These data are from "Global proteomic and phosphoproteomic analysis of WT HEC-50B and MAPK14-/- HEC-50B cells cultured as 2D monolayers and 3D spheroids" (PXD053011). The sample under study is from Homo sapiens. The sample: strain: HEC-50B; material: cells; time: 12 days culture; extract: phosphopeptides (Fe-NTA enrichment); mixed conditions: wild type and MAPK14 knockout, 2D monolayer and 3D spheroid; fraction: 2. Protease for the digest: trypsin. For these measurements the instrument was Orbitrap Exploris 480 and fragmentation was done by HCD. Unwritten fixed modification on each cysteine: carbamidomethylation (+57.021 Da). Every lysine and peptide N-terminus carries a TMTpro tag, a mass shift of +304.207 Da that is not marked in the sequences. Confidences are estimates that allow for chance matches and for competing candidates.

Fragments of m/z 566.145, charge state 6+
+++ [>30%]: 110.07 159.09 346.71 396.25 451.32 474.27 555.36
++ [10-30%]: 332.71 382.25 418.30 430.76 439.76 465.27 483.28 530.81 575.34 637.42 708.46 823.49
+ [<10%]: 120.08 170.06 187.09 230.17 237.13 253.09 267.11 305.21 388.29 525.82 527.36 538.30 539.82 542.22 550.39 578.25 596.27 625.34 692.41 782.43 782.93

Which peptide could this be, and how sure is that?
  LHHVSSLAWLDEHTLVTTSHDASVK [0.99]

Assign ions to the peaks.
110.07  immonium H
159.09  immonium W
237.13  HV internal
253.09  HD internal
267.11  EH internal
305.21  cleaved tag
346.71  b3++
396.25  b4++
418.30  b1+
430.76  b5-H2O++
439.76  b5++
451.32  y1+
474.27  b6-H2O++
483.28  b6++
527.36  a2+
530.81  b7-H2O++
539.82  b7++
550.39  y2+
555.36  b2+
575.34  b8++
625.34  y9++
637.42  y3+
692.41  b3+
708.46  y4+
782.43  b11++
782.93  b11++ 13C
823.49  y5+

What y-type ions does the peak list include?
y1, y2, y3, y4, y5 and y9.

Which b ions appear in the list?
b1, b2, b3, b4, b5, b6, b7, b8 and b11.

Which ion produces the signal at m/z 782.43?
The ion b11++ gives the peak at m/z 782.43; it corresponds to the first 11 residues (LHHVSSLAWLD), charge 2+.